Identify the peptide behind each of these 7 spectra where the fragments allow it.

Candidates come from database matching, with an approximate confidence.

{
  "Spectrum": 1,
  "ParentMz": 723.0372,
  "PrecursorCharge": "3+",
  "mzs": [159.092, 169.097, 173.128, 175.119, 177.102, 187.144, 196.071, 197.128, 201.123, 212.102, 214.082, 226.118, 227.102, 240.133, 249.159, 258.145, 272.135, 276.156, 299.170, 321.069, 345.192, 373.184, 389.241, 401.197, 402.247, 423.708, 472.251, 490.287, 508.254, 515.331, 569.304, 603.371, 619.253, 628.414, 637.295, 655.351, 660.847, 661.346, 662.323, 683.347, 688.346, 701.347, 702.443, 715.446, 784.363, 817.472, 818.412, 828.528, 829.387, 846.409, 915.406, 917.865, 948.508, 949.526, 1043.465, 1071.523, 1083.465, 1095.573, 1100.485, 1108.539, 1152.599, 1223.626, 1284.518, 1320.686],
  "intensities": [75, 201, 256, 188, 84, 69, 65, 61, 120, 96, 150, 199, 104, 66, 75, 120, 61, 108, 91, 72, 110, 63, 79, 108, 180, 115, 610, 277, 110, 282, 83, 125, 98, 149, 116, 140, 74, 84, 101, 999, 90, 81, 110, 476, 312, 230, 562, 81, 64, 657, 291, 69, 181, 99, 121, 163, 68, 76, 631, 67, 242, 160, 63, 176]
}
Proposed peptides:
1) VRTDPNYPAGFMDVITIEK via the M+1 peak [almost certain]
Modifications: none; Calculated monoisotopic mass: 2165.0827 Da; Explained intensity: 54%; Neutral mass: 2166.090 Da (M+1 peak)
Interpreted peaks:
276.156: y2
389.241: y3
490.287: y4
603.371: y5
702.443: y6
817.472: y7
948.508: y8
1095.573: y9
1152.599: y10
1223.626: y11
1320.686: y12
660.847: y12(2+)
472.251: b4
569.304: b5
683.347: b6
846.409: b7
423.708: b7(2+)
1071.523: b10
258.145: y2-H2O
829.387: b7-NH3
655.351: a6
818.412: a7
169.097: int. PA
212.102: int. PN
226.118: int. PAG
373.184: int. RTD
619.253: int. PAGFMD
661.346: y12(2+) isotope

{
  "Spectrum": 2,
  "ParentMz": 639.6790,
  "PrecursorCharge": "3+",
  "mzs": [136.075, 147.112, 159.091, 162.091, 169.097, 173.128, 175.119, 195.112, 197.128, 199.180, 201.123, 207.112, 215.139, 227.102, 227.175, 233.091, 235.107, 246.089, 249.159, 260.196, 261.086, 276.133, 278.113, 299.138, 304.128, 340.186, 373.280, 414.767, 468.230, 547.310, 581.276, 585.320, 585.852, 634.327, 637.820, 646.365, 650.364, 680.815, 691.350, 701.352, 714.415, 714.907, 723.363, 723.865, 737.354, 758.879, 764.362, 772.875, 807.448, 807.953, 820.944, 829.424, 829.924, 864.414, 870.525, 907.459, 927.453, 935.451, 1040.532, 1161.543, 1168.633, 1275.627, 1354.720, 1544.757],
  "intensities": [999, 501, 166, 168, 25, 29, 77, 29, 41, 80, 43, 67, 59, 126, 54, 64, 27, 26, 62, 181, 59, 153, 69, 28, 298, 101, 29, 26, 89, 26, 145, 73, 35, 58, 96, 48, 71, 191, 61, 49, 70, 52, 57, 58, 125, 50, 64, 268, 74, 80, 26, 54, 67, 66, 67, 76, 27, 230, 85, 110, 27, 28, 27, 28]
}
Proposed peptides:
1) [Delta:H(2)C(2)]-YNWKENLDRDIALLK [highly likely]
Modifications: an acetaldehyde adduct on the N-terminus; Calculated monoisotopic mass: 1916.0156 Da; Explained intensity: 59%; Neutral mass: 1916.015 Da
Interpreted peaks:
147.112: y1
260.196: y2
373.280: y3
414.767: y7(2+)
650.364: y11(2+)
714.415: y12(2+)
807.448: y13(2+)
304.128: b2
680.815: b10(2+)
737.354: b11(2+)
1544.757: b12
772.875: b12(2+)
829.424: b13(2+)
764.362: b12-NH3(2+)
162.091: a1
276.133: a2
199.180: int. LL-CO
227.175: int. LL
136.075: Imm-Y
159.091: Imm-W
807.953: y13(2+) isotope
829.924: b13(2+) isotope

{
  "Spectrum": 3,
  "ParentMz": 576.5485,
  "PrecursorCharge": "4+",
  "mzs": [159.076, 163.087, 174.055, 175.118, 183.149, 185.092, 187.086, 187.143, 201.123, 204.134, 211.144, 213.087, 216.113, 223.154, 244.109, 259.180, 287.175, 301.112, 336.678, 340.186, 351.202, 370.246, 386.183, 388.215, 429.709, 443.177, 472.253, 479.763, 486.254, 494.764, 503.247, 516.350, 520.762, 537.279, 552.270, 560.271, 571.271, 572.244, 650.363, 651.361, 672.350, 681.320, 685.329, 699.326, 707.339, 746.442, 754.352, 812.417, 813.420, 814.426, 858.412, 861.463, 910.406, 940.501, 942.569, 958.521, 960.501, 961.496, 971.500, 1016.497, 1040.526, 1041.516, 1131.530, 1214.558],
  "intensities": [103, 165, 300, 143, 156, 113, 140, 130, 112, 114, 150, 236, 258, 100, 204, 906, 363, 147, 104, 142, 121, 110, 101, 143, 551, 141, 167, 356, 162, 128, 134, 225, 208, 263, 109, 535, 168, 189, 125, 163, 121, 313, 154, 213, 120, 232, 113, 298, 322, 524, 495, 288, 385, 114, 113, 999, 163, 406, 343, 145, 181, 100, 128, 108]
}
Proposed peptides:
1) [Delta:H(2)C(2)]-LFTFHADIC[Carbamidomethyl]TLPDTEKQIK [about even]
Neutral mass: 2302.165 Da
Interpreted peaks:
516.350: y4
746.442: y6
861.463: y7
958.521: y8
479.763: y8(2+)
287.175: b2
672.350: b5
336.678: b5(2+)
858.412: b7
429.709: b7(2+)
971.500: b8
486.254: b8(2+)
1131.530: b9
370.246: y3-H2O
940.501: y8-H2O
1214.558: b10-H2O
259.180: a2
386.183: int. TFH
443.177: int. PDTE
571.271: int. PDTEK
699.326: int. PDTEKQ

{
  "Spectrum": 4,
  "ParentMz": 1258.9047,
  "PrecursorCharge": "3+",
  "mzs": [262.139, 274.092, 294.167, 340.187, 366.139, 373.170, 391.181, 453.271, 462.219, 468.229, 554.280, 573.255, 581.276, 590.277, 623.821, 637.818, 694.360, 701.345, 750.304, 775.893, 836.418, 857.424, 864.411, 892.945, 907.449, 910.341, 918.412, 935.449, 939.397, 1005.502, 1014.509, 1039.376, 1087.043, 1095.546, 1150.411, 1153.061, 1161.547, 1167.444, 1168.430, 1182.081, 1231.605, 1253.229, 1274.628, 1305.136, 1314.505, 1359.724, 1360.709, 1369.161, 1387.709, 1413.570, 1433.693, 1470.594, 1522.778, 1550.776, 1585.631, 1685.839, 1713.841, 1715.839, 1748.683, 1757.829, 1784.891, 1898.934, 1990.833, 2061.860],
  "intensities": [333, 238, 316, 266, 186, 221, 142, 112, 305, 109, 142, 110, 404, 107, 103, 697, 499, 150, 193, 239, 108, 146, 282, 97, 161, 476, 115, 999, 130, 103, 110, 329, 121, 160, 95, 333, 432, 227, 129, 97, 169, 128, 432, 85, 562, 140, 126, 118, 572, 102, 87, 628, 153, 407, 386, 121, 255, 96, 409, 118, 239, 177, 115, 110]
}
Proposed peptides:
1) RHPYFYAPELLYYANKYN[Deamidated]GVFQEC[Carbamidomethyl]C[Carbamidomethyl]QAEDK [almost certain]
Modifications: deamidation on N18, carbamidomethylation on C24 and carbamidomethylation on C25; Calculated monoisotopic mass: 3773.6919 Da; Explained intensity: 86%; Neutral mass: 3773.692 Da
Interpreted peaks:
262.139: y2
391.181: y3
462.219: y4
590.277: y5
750.304: y6
910.341: y7
1039.376: y8
1167.444: y9
1314.505: y10
1413.570: y11
1470.594: y12
1585.631: y13
1748.683: y14
1990.833: y16
2061.860: y17
294.167: b2
554.280: b4
701.345: b5
864.411: b6
935.449: b7
468.229: b7(2+)
1161.547: b9
581.276: b9(2+)
1274.628: b10
637.818: b10(2+)
1387.709: b11
694.360: b11(2+)
1550.776: b12
775.893: b12(2+)
1713.841: b13
857.424: b13(2+)
1784.891: b14
892.945: b14(2+)
1898.934: b15
1095.546: b17(2+)
1153.061: b18(2+)
373.170: y3-H2O
573.255: y5-NH3
1150.411: y9-NH3
1005.502: b16-NH3(2+)
836.418: a6
1359.724: a11
1522.778: a12
1685.839: a13
1253.229: p-NH3(3+)
340.187: int. PEL
453.271: int. PELL

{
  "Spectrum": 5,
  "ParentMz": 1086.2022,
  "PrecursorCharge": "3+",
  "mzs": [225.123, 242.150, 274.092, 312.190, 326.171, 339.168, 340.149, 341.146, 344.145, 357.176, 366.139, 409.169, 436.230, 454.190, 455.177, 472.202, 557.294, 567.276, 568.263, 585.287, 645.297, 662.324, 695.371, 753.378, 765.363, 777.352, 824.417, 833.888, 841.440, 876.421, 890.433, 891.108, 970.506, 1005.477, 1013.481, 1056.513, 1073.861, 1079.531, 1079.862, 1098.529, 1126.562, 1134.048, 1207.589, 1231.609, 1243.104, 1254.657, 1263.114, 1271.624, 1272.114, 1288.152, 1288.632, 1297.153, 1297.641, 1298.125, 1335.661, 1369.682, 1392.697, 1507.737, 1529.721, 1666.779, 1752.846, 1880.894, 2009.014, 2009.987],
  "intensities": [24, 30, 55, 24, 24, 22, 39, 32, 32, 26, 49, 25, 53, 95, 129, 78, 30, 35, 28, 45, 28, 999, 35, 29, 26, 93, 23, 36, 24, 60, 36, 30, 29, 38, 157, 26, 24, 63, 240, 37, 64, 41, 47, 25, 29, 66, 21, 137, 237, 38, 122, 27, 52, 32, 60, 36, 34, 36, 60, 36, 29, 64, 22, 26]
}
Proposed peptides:
1) QLDDLKGAFASLSELHC[Carbamidomethyl]DKLHVDPENFR via the M+2 peak [almost certain]
Modifications: carbamidomethylation on C17; Calculated monoisotopic mass: 3253.5826 Da; Explained intensity: 79%; Neutral mass: 3255.585 Da (M+2 peak)
Interpreted peaks:
436.230: y3
662.324: y5
777.352: y6
876.421: y7
1013.481: y8
1126.562: y9
1254.657: y10
1369.682: y11
1529.721: y12
765.363: y12(2+)
1666.779: y13
833.888: y13(2+)
890.433: y14(2+)
1098.529: y18(2+)
1134.048: y19(2+)
1207.589: y20(2+)
1243.104: y21(2+)
1271.624: y22(2+)
1335.661: y23(2+)
242.150: b2
357.176: b3
472.202: b4
585.287: b5
841.440: b8
1297.153: b23(2+)
645.297: y5-NH3
225.123: b2-NH3
339.168: b3-H2O
340.149: b3-NH3
454.190: b4-H2O
455.177: b4-NH3
567.276: b5-H2O
568.263: b5-NH3
695.371: b6-H2O
753.378: b7-NH3
824.417: b8-NH3
970.506: b9-H2O
1056.513: b19-NH3(2+)
1288.632: b23-NH3(2+)
557.294: a5
1079.531: p-H2O(3+)
1079.862: p-NH3(3+)
341.146: int. PEN
344.145: int. LDD

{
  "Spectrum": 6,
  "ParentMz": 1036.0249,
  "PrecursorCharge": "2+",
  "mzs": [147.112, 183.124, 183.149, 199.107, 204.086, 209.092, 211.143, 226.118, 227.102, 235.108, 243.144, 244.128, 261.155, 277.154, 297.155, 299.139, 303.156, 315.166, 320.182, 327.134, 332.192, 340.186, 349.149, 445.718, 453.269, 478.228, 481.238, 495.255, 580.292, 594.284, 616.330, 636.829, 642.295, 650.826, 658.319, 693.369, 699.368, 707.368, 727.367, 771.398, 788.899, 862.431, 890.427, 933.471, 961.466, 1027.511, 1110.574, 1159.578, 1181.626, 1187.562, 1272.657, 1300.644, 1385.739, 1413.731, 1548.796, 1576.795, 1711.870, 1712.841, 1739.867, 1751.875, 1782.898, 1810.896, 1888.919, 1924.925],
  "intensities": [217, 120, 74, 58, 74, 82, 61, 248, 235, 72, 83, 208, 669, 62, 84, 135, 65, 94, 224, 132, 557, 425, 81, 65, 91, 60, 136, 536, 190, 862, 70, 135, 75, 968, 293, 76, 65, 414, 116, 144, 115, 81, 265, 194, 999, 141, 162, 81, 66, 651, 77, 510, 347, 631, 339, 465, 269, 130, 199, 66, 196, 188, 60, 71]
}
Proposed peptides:
1) [Delta:H(2)C(2)]-RHPYFYAPELLYYANK [highly likely]
Modifications: an acetaldehyde adduct on the N-terminus; Calculated monoisotopic mass: 2070.0363 Da; Explained intensity: 92%; Neutral mass: 2070.035 Da
Interpreted peaks:
147.112: y1
261.155: y2
332.192: y3
495.255: y4
658.319: y5
771.398: y6
1110.574: y9
1181.626: y10
1751.875: y14
1888.919: y15
183.124: b1
320.182: b2
580.292: b4
727.367: b5
890.427: b6
961.466: b7
1187.562: b9
594.284: b9(2+)
1300.644: b10
650.826: b10(2+)
1413.731: b11
707.368: b11(2+)
1576.795: b12
788.899: b12(2+)
1739.867: b13
1810.896: b14
1924.925: b15
243.144: y2-H2O
244.128: y2-NH3
315.166: y3-NH3
478.228: y4-NH3
303.156: b2-NH3
699.368: a5
862.431: a6
933.471: a7
1272.657: a10
1385.739: a11
1548.796: a12
1711.870: a13
1782.898: a14
1027.511: p-NH3(2+)
199.107: int. PE-CO
209.092: int. PE-H2O
227.102: int. PE
235.108: int. YA
277.154: int. LY
299.139: int. YY-CO
327.134: int. YY
340.186: int. PEL
349.149: int. YAN
453.269: int. PELL
616.330: int. PELLY
642.295: int. PYFYA

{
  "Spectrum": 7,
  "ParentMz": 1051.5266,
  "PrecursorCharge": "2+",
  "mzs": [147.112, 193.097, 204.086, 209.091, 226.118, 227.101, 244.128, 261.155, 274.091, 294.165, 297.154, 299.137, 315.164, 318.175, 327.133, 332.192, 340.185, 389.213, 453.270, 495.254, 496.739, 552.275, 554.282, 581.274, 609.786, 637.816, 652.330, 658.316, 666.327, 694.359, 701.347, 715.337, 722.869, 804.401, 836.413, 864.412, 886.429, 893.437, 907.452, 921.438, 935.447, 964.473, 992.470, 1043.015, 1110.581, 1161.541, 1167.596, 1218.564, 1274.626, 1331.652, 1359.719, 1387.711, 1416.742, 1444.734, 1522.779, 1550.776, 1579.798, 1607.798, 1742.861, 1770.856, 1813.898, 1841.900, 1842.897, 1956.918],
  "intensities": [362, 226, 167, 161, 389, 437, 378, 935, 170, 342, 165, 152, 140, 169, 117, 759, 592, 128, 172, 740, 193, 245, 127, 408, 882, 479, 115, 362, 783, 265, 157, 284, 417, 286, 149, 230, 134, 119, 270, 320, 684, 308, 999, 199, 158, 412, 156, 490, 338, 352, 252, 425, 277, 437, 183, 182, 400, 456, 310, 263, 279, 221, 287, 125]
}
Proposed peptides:
1) RHPYFYAPE[Carbamidomethyl]LLYYANK [about even]
Neutral mass: 2101.039 Da
Interpreted peaks:
147.112: y1
261.155: y2
332.192: y3
495.254: y4
658.316: y5
1167.596: y9
294.165: b2
554.282: b4
701.347: b5
864.412: b6
935.447: b7
1218.564: b9
609.786: b9(2+)
1331.652: b10
666.327: b10(2+)
1444.734: b11
722.869: b11(2+)
1607.798: b12
804.401: b12(2+)
1770.856: b13
1841.900: b14
244.128: y2-NH3
315.164: y3-NH3
964.473: y15-H2O(2+)
836.413: a6
907.452: a7
1416.742: a11
1579.798: a12
1742.861: a13
1813.898: a14
1043.015: p-NH3(2+)
299.137: int. YY-CO
327.133: int. YY
1842.897: b14 isotope

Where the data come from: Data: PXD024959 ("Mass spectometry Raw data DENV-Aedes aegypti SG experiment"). Organisms in this study: Aedes aegypti and Dengue virus. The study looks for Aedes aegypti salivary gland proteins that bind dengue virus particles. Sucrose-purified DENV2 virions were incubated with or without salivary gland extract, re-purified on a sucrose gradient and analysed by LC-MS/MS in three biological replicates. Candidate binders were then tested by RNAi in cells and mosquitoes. Digestion of the proteins employed trypsin.